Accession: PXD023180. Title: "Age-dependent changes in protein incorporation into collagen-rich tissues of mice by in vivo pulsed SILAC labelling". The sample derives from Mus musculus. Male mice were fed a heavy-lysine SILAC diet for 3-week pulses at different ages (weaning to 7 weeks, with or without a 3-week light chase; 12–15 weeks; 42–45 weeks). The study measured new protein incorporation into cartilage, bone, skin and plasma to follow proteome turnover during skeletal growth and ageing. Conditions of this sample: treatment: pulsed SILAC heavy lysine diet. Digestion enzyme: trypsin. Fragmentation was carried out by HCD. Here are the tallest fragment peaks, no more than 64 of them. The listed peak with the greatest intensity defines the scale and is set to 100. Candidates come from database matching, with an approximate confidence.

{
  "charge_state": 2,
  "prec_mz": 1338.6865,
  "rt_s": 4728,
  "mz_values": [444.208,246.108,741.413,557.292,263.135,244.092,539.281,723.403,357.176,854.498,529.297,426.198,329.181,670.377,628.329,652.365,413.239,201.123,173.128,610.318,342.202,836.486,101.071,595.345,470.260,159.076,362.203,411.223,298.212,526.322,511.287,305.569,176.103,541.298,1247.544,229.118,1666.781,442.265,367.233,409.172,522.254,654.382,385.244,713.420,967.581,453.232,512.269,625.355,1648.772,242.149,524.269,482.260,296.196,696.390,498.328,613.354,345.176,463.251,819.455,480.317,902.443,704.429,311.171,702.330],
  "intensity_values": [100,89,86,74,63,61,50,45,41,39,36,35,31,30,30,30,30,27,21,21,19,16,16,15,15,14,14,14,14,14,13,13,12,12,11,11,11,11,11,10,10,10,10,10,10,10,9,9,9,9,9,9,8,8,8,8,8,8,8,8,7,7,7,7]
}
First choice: SLQDIIAILGMDELSEEDKLTVSR(+0.98)
P(correct): 90%
Other candidates: none found
Modified residues: citrullination on R24; Formula: C114H194N28O43S; Calculated mass: 2675.3575 Da; Mass error: +0.3 ppm; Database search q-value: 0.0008; Protein: ATP synthase F(1) complex catalytic subunit beta, mitochondrial (Atp5f1b, P56480); Protein's organism: Mus musculus; Measured neutral mass: 2675.358 Da; Residues whose order the peaks leave open: S1-L2, G10-E17, K19-L20
Marked peaks: Imm-Q (101.071), y1-NH3 (159.076), a2 (173.128), y1 (176.103), b2 (201.123), int(DI) (229.118), int(LQ) (242.149), int(QD) (244.092), y2-NH3 (246.108), y2 (263.135), int(IIA) (298.212), b3-H2O (311.171), b3 (329.181), int(DII) (342.202), y3-NH3 (345.176), int(LQD) (357.176), y3 (362.203), int(DIIA) (413.239), b4-H2O (426.198), b4 (444.208), y4 (463.251), int(LQDI) (470.260), a5 (529.297), b5-H2O (539.281), b5 (557.292), b6-H2O (652.365), b6 (670.377), y6 (704.429), a7 (713.420), b7-H2O (723.403), b7 (741.413), y7 (819.455), b8-H2O (836.486), b8 (854.498), b9 (967.581)